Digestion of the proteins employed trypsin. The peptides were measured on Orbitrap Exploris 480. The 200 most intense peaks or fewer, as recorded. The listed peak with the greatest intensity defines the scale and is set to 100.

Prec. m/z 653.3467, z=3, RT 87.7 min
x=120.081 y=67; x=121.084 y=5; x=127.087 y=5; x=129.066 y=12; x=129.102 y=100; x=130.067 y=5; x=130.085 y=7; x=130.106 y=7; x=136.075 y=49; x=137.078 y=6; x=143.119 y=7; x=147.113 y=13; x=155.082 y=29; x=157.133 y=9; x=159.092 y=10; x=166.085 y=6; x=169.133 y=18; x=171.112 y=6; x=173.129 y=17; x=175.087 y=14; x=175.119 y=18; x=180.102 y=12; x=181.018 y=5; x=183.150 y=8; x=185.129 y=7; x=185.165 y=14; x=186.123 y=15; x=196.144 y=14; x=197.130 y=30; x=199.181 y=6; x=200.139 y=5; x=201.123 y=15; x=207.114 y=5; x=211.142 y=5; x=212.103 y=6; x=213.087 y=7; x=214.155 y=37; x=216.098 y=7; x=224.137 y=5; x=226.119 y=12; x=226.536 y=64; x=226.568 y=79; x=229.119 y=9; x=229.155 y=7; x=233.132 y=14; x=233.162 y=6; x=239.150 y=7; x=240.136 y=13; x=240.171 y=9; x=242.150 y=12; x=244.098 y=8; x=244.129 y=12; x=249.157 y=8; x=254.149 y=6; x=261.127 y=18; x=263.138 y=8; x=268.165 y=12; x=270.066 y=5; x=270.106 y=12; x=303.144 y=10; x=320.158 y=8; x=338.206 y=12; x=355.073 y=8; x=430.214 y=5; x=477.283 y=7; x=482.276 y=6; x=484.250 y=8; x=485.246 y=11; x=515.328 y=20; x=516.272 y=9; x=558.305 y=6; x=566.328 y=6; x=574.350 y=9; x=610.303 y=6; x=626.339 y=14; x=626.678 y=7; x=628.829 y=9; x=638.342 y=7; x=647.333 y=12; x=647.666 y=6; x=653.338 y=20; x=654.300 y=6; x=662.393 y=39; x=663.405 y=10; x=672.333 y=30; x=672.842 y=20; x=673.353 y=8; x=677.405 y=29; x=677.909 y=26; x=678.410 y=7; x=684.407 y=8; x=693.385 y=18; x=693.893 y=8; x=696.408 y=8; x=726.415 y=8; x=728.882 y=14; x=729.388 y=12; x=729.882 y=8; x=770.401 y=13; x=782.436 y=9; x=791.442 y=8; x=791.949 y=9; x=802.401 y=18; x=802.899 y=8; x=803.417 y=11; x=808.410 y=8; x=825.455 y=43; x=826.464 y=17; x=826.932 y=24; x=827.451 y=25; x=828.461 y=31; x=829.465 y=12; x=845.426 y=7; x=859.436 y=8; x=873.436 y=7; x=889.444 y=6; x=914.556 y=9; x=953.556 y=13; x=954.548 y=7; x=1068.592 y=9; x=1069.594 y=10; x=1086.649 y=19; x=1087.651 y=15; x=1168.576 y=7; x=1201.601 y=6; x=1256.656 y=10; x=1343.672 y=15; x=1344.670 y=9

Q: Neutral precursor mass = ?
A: From (m/z − 1.00728) × 3 we get 1957.018 Da.

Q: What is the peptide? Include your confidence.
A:
  QILM(+15.99)ISGMDKYFQIVR [99%]

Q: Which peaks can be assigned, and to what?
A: 120.08 imm. F, 121.08 imm. F+i, 136.08 imm. Y, 137.08 imm. Y+i, 175.12 y1, 214.16 a2, 224.14 b2-H2O, 242.15 b2, 338.21 b3-NH3, 477.28 y7²⁺, 484.25 b4-H2O, 485.25 b4-NH3, 515.33 y4, 628.83 y10²⁺, 647.33 precursor-H2O³⁺, 647.67 precursor-H2O³⁺+i, 662.39 y5, 672.33 y11²⁺, 728.88 y12²⁺, 729.39 y12²⁺+i, 770.40 y13-CH4SO²⁺, 802.40 y13²⁺, 802.90 y13²⁺+i, 825.46 y6, 826.46 y6+i, 873.44 b8-NH3, 953.56 y7, 1068.59 y8, 1069.59 y8+i, 1256.66 y10, 1343.67 y11, 1344.67 y11+i

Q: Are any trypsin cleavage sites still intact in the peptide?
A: Missed sites: 1, after K10.

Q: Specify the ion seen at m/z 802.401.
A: The peak at m/z 802.401 comes from y13²⁺, that is, the last 13 residues (MISGMDKYFQIVR), charge 2+.